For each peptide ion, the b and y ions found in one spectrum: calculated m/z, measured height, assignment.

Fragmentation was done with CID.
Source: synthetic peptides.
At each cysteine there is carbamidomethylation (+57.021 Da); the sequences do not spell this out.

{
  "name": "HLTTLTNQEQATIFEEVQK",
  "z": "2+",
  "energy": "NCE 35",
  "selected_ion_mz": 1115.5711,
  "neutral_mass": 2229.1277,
  "moz": [352.198, 374.240, 453.246, 503.282, 566.330, 596.814, 632.325, 661.335, 667.377, 669.836, 726.378, 779.393, 781.420, 782.386, 832.910, 864.434, 889.452, 892.477, 909.479, 928.955, 978.489, 990.500, 993.525, 1038.521, 1042.518, 1047.042, 1064.562, 1166.580, 1192.621, 1237.617, 1321.663, 1338.665, 1449.722, 1451.749, 1563.765, 1598.817, 1664.813, 1727.860, 1777.897, 1856.902, 1878.944, 1955.971, 1979.992],
  "relInt": [3, 5, 3, 19, 17, 1, 16, 2, 8, 3, 1, 100, 17, 5, 4, 5, 1, 37, 27, 2, 2, 3, 61, 43, 3, 9, 45, 33, 40, 48, 60, 29, 32, 84, 58, 31, 78, 28, 22, 26, 36, 31, 84],
  "annotation": ["b3", "y3", "b4", "y4", "b5", "y10++", "y5", "y11++", "b6", "b12++", "b13++", "y6", "b7", "y13++", "y14++", "b15++", "y15++", "y7", "b8", "b16++", "b17++", "y17++", "y8", "b9", "b18++", "y18++", "y9", "b10", "y10", "b11", "y11", "b12", "y12", "b13", "y13", "b14", "y14", "b15", "y15", "b16", "y16", "b17", "y17"]
}

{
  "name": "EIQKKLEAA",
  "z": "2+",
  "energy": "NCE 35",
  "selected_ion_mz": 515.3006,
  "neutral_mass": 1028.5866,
  "moz": [161.092, 243.134, 250.147, 266.160, 290.135, 314.195, 330.208, 371.193, 394.237, 403.219, 435.258, 450.779, 470.777, 499.287, 531.314, 627.382, 659.409, 740.466, 787.467, 869.509, 900.551, 940.546],
  "relInt": [14, 29, 1, 1, 9, 8, 2, 16, 45, 13, 19, 100, 69, 13, 58, 21, 91, 21, 58, 24, 1, 1],
  "annotation": ["y2", "b2", "b4++", "y5++", "y3", "b5++", "y6++", "b3", "y7++", "y4", "b7++", "y8++", "b8++", "b4", "y5", "b5", "y6", "b6", "y7", "b7", "y8", "b8"]
}

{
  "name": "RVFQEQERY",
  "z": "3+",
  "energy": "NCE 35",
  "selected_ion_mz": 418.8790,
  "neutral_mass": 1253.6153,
  "moz": [182.081, 202.126, 234.116, 256.177, 266.156, 298.145, 330.677, 338.182, 362.667, 394.706, 403.245, 426.696, 459.227, 467.225, 500.230, 531.304, 537.278, 595.283, 660.346, 724.326, 788.405, 852.385],
  "relInt": [12, 1, 1, 25, 53, 26, 88, 19, 14, 55, 56, 2, 8, 100, 4, 55, 33, 68, 17, 23, 1, 1],
  "annotation": ["y1", "b3++", "y3++", "b2", "b4++", "y4++", "b5++", "y2", "y5++", "b6++", "b3", "y6++", "b7++", "y3", "y7++", "b4", "b8++", "y4", "b5", "y5", "b6", "y6"]
}

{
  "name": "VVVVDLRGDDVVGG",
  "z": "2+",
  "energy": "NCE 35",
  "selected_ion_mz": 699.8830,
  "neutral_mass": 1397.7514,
  "moz": [199.144, 232.129, 298.213, 331.198, 387.691, 391.250, 397.281, 444.233, 446.225, 477.274, 501.746, 512.308, 534.788, 551.280, 561.251, 584.322, 600.815, 618.273, 625.392, 633.856, 650.349, 662.367, 774.374, 781.493, 838.515, 887.458, 953.541, 1002.485, 1068.568, 1101.553, 1167.637, 1200.622, 1266.705, 1299.690],
  "relInt": [1, 4, 3, 1, 1, 1, 2, 1, 1, 1, 1, 2, 24, 1, 1, 100, 9, 4, 4, 82, 1, 29, 3, 9, 1, 4, 5, 8, 16, 7, 53, 7, 3, 1],
  "annotation": ["b2", "y3", "b3", "y4", "y8++", "b7++", "b4", "y9++", "y5", "b9++", "y10++", "b5", "b10++", "y11++", "y6", "b11++", "y12++", "y7", "b6", "b12++", "y13++", "b13++", "y8", "b7", "b8", "y9", "b9", "y10", "b10", "y11", "b11", "y12", "b12", "y13"]
}

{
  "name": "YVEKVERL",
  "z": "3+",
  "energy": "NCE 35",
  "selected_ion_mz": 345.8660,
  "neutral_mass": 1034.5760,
  "moz": [132.102, 209.126, 258.661, 260.642, 263.139, 288.203, 310.176, 322.708, 374.697, 387.229, 392.182, 417.246, 436.764, 452.748, 516.314, 520.277, 619.345, 644.409, 748.388, 773.452],
  "relInt": [1, 1, 3, 1, 14, 2, 1, 9, 1, 100, 1, 6, 93, 1, 8, 1, 1, 2, 1, 1],
  "annotation": ["y1", "y3++", "y4++", "b4++", "b2", "y2", "b5++", "y5++", "b6++", "y6++", "b3", "y3", "y7++", "b7++", "y4", "b4", "b5", "y5", "b6", "y6"]
}